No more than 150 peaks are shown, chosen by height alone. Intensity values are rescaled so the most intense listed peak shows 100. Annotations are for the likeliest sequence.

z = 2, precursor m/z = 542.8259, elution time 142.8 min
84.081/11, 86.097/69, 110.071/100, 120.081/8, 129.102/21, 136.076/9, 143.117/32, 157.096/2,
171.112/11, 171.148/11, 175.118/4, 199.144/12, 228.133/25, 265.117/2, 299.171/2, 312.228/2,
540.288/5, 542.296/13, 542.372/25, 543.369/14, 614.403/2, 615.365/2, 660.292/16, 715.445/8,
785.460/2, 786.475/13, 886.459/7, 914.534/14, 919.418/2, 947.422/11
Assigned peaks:
86.097	immonium L/I
143.117	a2
171.112	b2
175.118	y1
228.133	b3
299.171	b4
614.403	y6
715.445	y7
786.475	y8
914.534	y10
Potential peptides:
1) GIGAATALLAAR [confident]
Modifications: none
Elemental formula: C47H85N15O14
Bond coverage: 6 of 11
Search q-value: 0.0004
From protein: 2,3-dihydroxy-2,3-dihydro-p-cumate dehydrogenase (PP_3547, Q88H18)
Position in protein: 78-89
Measured neutral mass: 1083.637 Da
Order not shown by the fragments: G1-I2, A7-A11

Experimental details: The sample material stems from Pseudomonas putida KT2440. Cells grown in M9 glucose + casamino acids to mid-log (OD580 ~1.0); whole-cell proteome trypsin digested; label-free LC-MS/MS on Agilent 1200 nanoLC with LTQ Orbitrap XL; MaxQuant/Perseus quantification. Recorded for this sample: strain: PaW85 (KT2440 isogenic); material: whole cells; genotype: rluA deletion; medium: M9 glucose + casamino acids; time: mid-log phase. The proteins had been digested by trypsin. The mass spectrometer was LTQ Orbitrap XL.